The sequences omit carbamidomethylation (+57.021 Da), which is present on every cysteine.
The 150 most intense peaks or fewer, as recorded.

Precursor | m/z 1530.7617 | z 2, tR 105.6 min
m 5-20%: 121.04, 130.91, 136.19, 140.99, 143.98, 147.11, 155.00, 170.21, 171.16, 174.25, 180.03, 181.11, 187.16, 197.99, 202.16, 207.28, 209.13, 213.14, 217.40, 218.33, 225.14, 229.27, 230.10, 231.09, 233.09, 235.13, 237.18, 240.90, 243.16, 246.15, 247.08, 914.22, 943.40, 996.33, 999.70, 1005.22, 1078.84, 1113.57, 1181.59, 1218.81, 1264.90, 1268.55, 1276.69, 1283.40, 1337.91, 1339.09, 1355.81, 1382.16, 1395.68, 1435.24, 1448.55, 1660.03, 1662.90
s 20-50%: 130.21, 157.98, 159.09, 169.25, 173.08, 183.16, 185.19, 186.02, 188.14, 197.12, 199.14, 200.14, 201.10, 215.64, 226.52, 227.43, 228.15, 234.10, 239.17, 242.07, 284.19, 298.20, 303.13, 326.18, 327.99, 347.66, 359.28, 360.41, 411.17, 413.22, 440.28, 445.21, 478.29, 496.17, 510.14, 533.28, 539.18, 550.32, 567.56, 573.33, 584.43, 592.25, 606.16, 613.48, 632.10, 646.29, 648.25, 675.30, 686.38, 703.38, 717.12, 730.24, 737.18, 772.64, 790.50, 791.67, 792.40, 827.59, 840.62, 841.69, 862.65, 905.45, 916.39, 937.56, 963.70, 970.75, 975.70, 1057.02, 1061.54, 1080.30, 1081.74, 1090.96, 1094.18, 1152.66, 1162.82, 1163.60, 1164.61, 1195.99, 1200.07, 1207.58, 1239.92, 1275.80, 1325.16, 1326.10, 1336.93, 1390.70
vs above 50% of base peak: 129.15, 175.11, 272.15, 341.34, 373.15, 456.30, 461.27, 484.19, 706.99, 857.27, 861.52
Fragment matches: y1 +R at 175.11, y2 +K at 303.13, y3 +G at 360.41, y4 +T at 461.27, y6 +LE at 703.38, y7 +S at 790.50, y8 +A at 861.52, y10 +SI at 1061.54, y11 +T at 1162.82, y12 +I at 1275.80, y13 +D at 1390.70, y16 +SGQ at 1662.90, y23^2 at 1264.90, b2 +IA at 185.19, b3 +S at 272.15, b5 +NF at 533.28, b6 +D at 648.25, b11-NH3 at 1268.55, y8 iso1 at 862.65, y12 iso1 at 1276.69
Interpretation: IASNFDVFDFELSGQDITSIASLETGKR (prob. 0.99)
PTMs: none; Precursor error: +0.0 ppm; Share of listed intensity explained: 19%; Backbone bonds with an ion: 16 of 27; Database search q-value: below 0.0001; Taxon: Mycolicibacterium smegmatis; Order not shown by the fragments: I1-A2, N4-F5, V7-L12, S13-Q15, S19-I20, L23-E24

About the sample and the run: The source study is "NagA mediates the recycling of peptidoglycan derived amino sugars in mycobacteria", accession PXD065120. The sample comes from Mycolicibacterium smegmatis. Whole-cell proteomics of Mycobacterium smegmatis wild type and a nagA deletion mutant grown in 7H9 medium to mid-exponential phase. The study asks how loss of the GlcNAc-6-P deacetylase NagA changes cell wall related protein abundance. Sample details: material: whole cells; medium: Middlebrook 7H9; time: mid-exponential phase (OD600 0.8); genotype: wild type. The proteins were cleaved with trypsin. MS used: Orbitrap Fusion. The fragment scans are low resolution (about ±0.5 m/z).